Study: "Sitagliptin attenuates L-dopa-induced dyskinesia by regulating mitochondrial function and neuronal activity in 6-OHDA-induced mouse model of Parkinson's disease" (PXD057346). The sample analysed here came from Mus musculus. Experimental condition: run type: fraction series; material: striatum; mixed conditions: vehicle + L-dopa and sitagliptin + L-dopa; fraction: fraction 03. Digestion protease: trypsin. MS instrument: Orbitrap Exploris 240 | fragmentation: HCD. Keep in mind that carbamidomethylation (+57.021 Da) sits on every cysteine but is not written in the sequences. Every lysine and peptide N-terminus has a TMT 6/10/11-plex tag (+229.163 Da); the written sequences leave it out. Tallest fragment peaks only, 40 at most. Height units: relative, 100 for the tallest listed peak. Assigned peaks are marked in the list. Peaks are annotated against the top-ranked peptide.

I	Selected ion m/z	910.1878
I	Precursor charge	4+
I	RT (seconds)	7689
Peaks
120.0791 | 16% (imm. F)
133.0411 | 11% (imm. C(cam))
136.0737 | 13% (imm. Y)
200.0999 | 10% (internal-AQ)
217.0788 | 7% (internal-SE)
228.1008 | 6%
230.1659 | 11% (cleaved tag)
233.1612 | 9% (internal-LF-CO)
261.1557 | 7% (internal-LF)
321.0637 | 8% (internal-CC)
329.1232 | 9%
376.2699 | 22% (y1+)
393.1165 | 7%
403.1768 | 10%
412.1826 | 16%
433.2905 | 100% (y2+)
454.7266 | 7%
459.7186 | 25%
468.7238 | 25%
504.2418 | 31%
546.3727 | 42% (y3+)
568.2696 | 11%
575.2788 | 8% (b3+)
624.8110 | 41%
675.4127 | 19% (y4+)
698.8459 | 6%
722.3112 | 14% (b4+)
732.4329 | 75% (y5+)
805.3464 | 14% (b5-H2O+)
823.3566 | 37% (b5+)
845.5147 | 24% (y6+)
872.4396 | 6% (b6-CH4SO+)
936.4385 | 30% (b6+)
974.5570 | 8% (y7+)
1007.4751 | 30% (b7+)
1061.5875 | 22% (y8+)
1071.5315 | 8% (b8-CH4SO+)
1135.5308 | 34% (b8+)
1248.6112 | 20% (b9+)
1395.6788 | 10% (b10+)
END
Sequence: SEEM(ox)TLAQLFLQSEAAYCCVSELGELGK 99%
PTMs: oxidation on M4
Bonds covered: 16 of 27
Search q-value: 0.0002
Taxon: Mus musculus
Observed mass: 3636.722 Da
Order not fixed by the main ion series: S1-E3, L11-V20